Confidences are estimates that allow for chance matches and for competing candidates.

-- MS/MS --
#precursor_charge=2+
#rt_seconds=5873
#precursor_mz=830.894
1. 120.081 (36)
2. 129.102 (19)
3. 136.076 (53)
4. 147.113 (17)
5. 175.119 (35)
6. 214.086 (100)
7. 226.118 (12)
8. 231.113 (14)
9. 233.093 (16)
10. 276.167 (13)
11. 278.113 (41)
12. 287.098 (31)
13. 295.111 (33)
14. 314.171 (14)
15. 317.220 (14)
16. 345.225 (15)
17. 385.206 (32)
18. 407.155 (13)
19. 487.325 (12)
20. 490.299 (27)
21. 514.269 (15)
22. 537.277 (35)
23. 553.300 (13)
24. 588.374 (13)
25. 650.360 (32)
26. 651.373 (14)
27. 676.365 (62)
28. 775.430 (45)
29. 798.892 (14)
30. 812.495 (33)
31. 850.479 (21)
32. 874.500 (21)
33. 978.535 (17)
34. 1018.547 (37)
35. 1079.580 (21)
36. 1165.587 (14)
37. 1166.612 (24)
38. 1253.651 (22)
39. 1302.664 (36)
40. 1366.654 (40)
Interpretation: FM[+15.9949]GGSM[+15.9949]GSVVGETLTR
Estimated probability: 90%
Next best: none close
Calculated mass: 1659.7596 Da | Share of listed intensity explained: 43% | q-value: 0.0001 | Neutral mass: 1659.773 Da | Order taken from the database: F1-M2, G3-S5, G7-S8, G11-E12, T13-L14
Assignments: 120.081 -> Imm-F, 175.119 -> y1, 231.113 -> b2-CH4SO, 276.167 -> y2, 295.111 -> b2, 385.206 -> int VVGE, 490.299 -> y4, 676.365 -> y6, 775.430 -> y7, 798.892 -> precursor-CH4SO^2, 874.500 -> y8, 1018.547 -> y10, 1165.587 -> y11, 1302.664 -> y14-CH4SO, 1366.654 -> y14

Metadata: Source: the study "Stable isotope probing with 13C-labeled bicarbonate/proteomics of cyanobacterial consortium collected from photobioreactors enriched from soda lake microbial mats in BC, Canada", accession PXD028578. Experimental condition: organism: cyanobacterial consortium (Candidatus Phormidium alkaliphilum with heterotrophic bacteria); material: cell pellet; treatment: 13C-bicarbonate (2% 13C); setting: stirred photobioreactor, 16:8 h light:dark. Protease used: trypsin. Instrument: Q Exactive, HCD.